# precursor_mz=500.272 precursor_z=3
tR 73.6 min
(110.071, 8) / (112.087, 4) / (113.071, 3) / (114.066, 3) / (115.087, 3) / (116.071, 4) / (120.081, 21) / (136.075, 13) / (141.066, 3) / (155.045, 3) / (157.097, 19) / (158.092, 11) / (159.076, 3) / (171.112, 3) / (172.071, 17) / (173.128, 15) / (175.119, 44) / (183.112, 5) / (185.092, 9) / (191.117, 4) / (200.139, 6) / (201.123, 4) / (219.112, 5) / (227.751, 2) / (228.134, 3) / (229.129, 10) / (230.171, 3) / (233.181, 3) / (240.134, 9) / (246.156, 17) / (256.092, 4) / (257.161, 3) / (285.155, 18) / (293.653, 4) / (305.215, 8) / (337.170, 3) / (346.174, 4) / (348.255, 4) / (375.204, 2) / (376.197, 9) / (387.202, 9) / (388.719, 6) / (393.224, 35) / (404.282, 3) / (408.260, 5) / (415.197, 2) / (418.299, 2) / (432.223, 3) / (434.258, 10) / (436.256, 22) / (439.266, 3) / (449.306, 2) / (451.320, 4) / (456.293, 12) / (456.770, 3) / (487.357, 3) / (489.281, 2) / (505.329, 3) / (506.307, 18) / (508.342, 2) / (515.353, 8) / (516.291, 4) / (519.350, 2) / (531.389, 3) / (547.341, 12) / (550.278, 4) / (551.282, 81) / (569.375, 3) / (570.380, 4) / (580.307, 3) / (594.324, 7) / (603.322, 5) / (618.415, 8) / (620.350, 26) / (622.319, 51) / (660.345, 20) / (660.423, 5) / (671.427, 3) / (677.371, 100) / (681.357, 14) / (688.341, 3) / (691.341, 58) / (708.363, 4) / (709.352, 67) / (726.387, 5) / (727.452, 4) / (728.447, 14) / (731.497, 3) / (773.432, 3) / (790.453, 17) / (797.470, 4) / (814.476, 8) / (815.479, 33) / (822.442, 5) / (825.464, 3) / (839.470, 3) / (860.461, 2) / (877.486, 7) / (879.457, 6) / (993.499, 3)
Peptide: (tmtpro)-MDASLGNLFAR (99%)
Chemical formula: C59[13C]7H108N16[15N]2O19S | Matched intensity: 71% | Bonds covered: 10 of 10 | Organism: Homo sapiens | Order not fixed by the main ion series: none
Peak annotations:
ion	m/z
imm(R-NH3)	112.087
imm(F)	120.081
internal-AS-H2O	141.066
y1-NH3	158.092
internal-AS	159.076
internal-LG	171.112
internal-GN	172.071
internal-SL-CO	173.128
y1	175.119
internal-SL-H2O	183.112
internal-FA-CO	191.117
internal-NL-CO	200.139
internal-SL	201.123
internal-FA	219.112
internal-NL	228.134
y2-NH3	229.129
y2	246.156
internal-LGN	285.155
whole tag	305.215
internal-NLF	375.204
y3-NH3	376.197
y3	393.224
a1	408.260
internal-GNLF	432.223
b1	436.256
y4-NH3	489.281
y4	506.307
b2	551.282
a3	594.324
y5-NH3	603.322
y5	620.350
b3	622.319
y6-NH3	660.345
y6	677.371
a4	681.357
b4-H2O	691.341
b4	709.352
y7-NH3	773.432
y7	790.453
b5	822.442
y8-NH3	860.461
y8	877.486
b6	879.457
b7	993.499

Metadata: The sample was taken from Homo sapiens. Recorded for this sample: material: cells. Cleaved with trypsin. The fragmentation method was HCD.